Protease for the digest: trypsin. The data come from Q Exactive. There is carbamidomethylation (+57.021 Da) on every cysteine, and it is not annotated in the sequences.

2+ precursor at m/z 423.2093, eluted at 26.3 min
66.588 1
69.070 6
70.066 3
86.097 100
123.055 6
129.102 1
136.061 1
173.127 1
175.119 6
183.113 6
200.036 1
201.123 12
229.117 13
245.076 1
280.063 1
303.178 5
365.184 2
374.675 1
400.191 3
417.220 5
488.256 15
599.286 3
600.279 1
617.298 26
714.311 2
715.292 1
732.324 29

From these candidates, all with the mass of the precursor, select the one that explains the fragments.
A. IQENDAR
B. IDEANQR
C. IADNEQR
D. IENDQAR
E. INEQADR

B, i.e. IDEANQR.

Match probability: 99%
Ions assigned:
86.097  Imm-L/I
732.324  y6
617.298  y5
488.256  y4
229.117  b2
201.123  a2
175.119  y1
417.220  y3
303.178  y2
599.286  y5-H2O
400.191  y3-NH3
714.311  y6-H2O
245.076  internal DE
715.292  y6-NH3